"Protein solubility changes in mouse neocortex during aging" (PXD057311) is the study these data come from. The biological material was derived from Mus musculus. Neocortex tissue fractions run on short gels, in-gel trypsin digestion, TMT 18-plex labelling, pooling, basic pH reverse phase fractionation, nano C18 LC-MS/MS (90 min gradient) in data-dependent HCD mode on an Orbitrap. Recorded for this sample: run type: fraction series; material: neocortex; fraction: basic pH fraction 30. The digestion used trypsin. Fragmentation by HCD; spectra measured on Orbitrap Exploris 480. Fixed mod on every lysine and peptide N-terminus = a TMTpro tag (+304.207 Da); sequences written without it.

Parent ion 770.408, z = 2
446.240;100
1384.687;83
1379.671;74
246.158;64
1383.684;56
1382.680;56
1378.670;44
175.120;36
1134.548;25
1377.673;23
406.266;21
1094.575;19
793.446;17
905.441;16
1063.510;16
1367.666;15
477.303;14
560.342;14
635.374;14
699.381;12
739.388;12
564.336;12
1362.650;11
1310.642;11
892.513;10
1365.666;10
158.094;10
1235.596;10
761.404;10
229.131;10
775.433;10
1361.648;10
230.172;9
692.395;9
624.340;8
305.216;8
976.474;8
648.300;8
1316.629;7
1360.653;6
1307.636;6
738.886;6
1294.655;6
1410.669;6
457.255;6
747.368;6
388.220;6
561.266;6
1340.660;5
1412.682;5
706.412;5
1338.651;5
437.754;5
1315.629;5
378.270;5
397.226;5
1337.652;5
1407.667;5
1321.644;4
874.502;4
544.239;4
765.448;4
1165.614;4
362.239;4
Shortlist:
- TASAGTVSDAEAR [99%]
PTMs: only the fixed ones
Chemical formula: C56[13C]7H107N17[15N]2O25
Monoisotopic mass: 1538.7861 Da
Matched intensity: 46%
Explained peaks:
m/z 175.120: y1+
m/z 246.158: y2+
m/z 446.240: y4+
m/z 561.266: y5+
m/z 648.300: y6+
m/z 747.368: y7+
m/z 905.441: y9+
m/z 976.474: y10+
m/z 1063.510: y11+
m/z 1134.548: y12+
m/z 406.266: b1+
m/z 477.303: b2+
m/z 564.336: b3+
m/z 635.374: b4+
m/z 692.395: b5+
m/z 793.446: b6+
m/z 892.513: b7+
m/z 1094.575: b9+
m/z 1165.614: b10+
m/z 1294.655: b11+
m/z 158.094: y1-NH3+
m/z 229.131: y2-NH3+
m/z 544.239: y5-NH3+
m/z 775.433: b6-H2O+
m/z 874.502: b7-H2O+
m/z 378.270: a1+
m/z 765.448: a6+
m/z 761.404: p-H2O++
m/z 305.216: tag ion